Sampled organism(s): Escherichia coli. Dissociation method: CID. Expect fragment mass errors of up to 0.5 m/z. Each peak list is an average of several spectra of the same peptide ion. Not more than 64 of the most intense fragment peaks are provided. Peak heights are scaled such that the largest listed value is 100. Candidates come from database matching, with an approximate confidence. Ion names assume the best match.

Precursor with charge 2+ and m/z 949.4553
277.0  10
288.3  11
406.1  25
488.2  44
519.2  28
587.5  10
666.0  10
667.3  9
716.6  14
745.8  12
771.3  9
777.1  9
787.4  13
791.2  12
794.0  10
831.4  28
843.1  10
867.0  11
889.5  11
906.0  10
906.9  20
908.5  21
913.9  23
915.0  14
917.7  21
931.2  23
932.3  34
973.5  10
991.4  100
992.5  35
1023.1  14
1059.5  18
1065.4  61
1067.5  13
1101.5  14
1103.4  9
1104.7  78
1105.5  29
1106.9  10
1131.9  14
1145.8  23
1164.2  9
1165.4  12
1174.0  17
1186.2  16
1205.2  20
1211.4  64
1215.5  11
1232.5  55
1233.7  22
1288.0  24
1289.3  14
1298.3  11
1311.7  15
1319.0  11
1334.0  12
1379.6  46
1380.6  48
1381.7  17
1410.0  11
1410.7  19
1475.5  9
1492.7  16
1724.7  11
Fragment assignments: y2 +LR = 288.3 | y4 +TV = 488.2 | y7 +DEV = 831.4 | y8 +C[+57.0215] = 991.4 | y9 +L = 1104.7 | y10 +Q = 1232.5 | y11 +F = 1379.6 | y12 +I = 1492.7 | b2 +M[+15.9949]E = 277.0 | b3 +E = 406.1 | b4 +I = 519.2 | b8 = 1067.5 | y14-18^2+ = 867.0 | b9-17 = 1165.4 | y8 M+1 = 992.5 | y9 M+1 = 1105.5 | y10 M+1 = 1233.7 | y11 M+1 = 1380.6
Suggested sequence: M[+15.9949]EEIFQLC[+57.0215]DEVTVLR
ID confidence: high
Formula: C81H132N20O28S2 | Matched intensity: 45% | Protein match: Galactose/methyl galactoside import ATP-binding protein MglA (mglA, P0AAG8) | Residues: 209-223 | Taxon: Escherichia coli | Residues the ladder does not order: M1-E2, D9-V11, T12-V13, L14-R15